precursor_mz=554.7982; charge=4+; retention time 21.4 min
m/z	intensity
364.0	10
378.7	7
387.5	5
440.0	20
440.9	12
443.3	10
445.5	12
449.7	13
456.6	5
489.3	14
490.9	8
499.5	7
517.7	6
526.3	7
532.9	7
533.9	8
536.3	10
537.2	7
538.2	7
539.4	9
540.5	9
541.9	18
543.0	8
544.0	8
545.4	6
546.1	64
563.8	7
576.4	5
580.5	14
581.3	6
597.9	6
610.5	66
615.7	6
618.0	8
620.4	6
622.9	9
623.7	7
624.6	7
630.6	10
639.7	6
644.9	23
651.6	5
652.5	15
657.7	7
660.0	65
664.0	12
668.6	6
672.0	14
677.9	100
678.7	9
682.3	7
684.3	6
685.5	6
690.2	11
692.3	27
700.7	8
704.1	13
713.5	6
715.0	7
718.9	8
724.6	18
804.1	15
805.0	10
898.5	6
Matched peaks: {"y8^2": 489.3, "y9^2 +I": 546.1, "y10^2 +E": 610.5, "y11^2 +V": 660.0, "y12^2 +E": 724.6, "y16^3": 644.9, "y17^3 +V": 677.9, "b5": 526.3, "b8 +NEE": 898.5, "b8^2": 449.7, "b11^2 +VEI": 620.4}
Peptide matches:
  GQVKLNEEVEIVGYREEPK [confident]
Mass error: +6.9 ppm; Matched intensity: 44%; Cleavages seen: 8 of 18; Neutral mass: 2215.164 Da

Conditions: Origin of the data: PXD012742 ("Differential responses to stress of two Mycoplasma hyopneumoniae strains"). Species listed for the study: Mesomycoplasma hyopneumoniae J and Mesomycoplasma hyopneumoniae 7448. Protein extracts TCA-acetone precipitated, urea solubilised, reduced, alkylated, trypsin digested, HLB desalted; nanoLC on PepMap C18 with Orbitrap Elite data-dependent top-15 MS/MS, two technical replicates per biological replicate. Experimental condition: strain: 7448; treatment: control (no stress). enzyme=trypsin. For these measurements the instrument was LTQ Orbitrap Elite and fragmentation was done by CID. Expect fragment mass errors of up to 0.5 m/z.